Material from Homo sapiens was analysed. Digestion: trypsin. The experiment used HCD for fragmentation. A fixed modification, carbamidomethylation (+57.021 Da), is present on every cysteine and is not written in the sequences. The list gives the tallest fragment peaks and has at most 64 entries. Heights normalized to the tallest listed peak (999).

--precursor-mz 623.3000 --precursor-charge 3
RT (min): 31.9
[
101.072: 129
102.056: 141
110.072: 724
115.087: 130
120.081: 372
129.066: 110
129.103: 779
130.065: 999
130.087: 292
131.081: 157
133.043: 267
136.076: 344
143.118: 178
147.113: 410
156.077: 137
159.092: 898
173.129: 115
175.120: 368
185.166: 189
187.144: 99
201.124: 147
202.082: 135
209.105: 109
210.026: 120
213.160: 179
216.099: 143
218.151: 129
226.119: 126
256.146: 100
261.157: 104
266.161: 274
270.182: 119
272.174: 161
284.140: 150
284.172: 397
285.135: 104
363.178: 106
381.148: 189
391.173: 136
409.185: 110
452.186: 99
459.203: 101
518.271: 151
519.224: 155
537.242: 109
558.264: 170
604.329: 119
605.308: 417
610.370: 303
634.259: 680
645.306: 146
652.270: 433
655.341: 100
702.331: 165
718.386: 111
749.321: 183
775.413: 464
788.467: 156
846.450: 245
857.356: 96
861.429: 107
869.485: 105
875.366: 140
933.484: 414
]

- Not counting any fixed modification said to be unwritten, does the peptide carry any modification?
  The answer is no.

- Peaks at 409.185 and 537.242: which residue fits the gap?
  The observed gap, 128.057, agrees with the residue mass of glutamine (Q), 128.059.

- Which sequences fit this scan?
  - EAAHQDPWSAGLSSFHK - 90%

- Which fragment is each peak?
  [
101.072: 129 Q immonium
102.056: 141 a1
110.072: 724 H immonium
115.087: 130 n/a
120.081: 372 F immonium
129.066: 110 internal AG
129.103: 779 y1-H2O
130.065: 999 n/a
130.087: 292 y1-NH3
131.081: 157 n/a
133.043: 267 n/a
136.076: 344 n/a
143.118: 178 n/a
147.113: 410 y1
156.077: 137 n/a
159.092: 898 W immonium
173.129: 115 internal LS-CO
175.120: 368 n/a
185.166: 189 n/a
187.144: 99 n/a
201.124: 147 internal LS
202.082: 135 n/a
209.105: 109 internal AH
210.026: 120 n/a
213.160: 179 n/a
216.099: 143 internal SAG
218.151: 129 n/a
226.119: 126 n/a
256.146: 100 internal PW-CO
261.157: 104 n/a
266.161: 274 y2-H2O
270.182: 119 n/a
272.174: 161 n/a
284.140: 150 internal PW
284.172: 397 y2
285.135: 104 internal FH
363.178: 106 n/a
381.148: 189 n/a
391.173: 136 b4-H2O
409.185: 110 b4
452.186: 99 internal AHQD
459.203: 101 b8-H2O^2+
518.271: 151 y4
519.224: 155 n/a
537.242: 109 b5
558.264: 170 n/a
604.329: 119 n/a
605.308: 417 y5
610.370: 303 n/a
634.259: 680 b6-H2O
645.306: 146 n/a
652.270: 433 b6
655.341: 100 n/a
702.331: 165 n/a
718.386: 111 y6
749.321: 183 b7
775.413: 464 y7
788.467: 156 n/a
846.450: 245 y8
857.356: 96 n/a
861.429: 107 n/a
869.485: 105 n/a
875.366: 140 n/a
933.484: 414 y9
]

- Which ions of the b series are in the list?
  b4, b5, b6 and b7.

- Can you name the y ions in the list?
  y1, y2, y4, y5, y6, y7, y8 and y9.